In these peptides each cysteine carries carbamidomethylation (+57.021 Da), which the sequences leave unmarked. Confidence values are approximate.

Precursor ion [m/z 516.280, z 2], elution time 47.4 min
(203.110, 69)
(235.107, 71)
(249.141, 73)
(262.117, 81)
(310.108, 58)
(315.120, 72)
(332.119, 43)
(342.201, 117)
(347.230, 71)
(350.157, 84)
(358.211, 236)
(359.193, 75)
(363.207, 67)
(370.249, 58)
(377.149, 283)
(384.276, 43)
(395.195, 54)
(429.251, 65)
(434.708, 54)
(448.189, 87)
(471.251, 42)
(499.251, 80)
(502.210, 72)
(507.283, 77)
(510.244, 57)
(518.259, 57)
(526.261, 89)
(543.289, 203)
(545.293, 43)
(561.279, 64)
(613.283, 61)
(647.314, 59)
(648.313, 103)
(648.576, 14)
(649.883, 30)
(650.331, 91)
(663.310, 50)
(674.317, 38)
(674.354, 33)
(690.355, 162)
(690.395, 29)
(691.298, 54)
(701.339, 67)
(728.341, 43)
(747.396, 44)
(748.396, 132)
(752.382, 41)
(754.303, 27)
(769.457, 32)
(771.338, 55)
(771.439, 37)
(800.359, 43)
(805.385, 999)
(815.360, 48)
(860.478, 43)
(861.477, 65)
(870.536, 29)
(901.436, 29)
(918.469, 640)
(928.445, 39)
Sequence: LLDFNANPK (prob. 0.99)
Modified residues: none; Calculated monoisotopic mass: 1030.5447 Da; Matched intensity: 54%; Backbone bonds with an ion: 6 of 8; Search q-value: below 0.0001; Precursor neutral mass: 1030.545 Da; Residues whose order the peaks leave open: N7-K9
Fragment matches:
(203.110, 69) unknown
(235.107, 71) unknown
(249.141, 73) unknown
(262.117, 81) int(FN)
(310.108, 58) unknown
(315.120, 72) unknown
(332.119, 43) unknown
(342.201, 117) b3+
(347.230, 71) unknown
(350.157, 84) unknown
(358.211, 236) y3+
(359.193, 75) unknown
(363.207, 67) unknown
(370.249, 58) unknown
(377.149, 283) int(DFN)
(384.276, 43) unknown
(395.195, 54) unknown
(429.251, 65) y4+
(434.708, 54) unknown
(448.189, 87) unknown
(471.251, 42) b4-H2O+
(499.251, 80) unknown
(502.210, 72) unknown
(507.283, 77) prec-H2O++
(510.244, 57) unknown
(518.259, 57) unknown
(526.261, 89) y5-NH3+
(543.289, 203) y5+
(545.293, 43) unknown
(561.279, 64) unknown
(613.283, 61) unknown
(647.314, 59) unknown
(648.313, 103) unknown
(648.576, 14) unknown
(649.883, 30) unknown
(650.331, 91) unknown
(663.310, 50) unknown
(674.317, 38) unknown
(674.354, 33) b6+
(690.355, 162) y6+
(690.395, 29) unknown
(691.298, 54) unknown
(701.339, 67) unknown
(728.341, 43) unknown
(747.396, 44) unknown
(748.396, 132) unknown
(752.382, 41) unknown
(754.303, 27) unknown
(769.457, 32) unknown
(771.338, 55) unknown
(771.439, 37) unknown
(800.359, 43) unknown
(805.385, 999) y7+
(815.360, 48) unknown
(860.478, 43) unknown
(861.477, 65) unknown
(870.536, 29) unknown
(901.436, 29) y8-NH3+
(918.469, 640) y8+
(928.445, 39) unknown

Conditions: The sample derives from Flavobacterium johnsoniae. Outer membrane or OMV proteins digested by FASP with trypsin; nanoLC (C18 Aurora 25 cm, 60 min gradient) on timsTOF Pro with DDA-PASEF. Cleavage enzyme: trypsin. For these measurements the instrument was timsTOF Pro.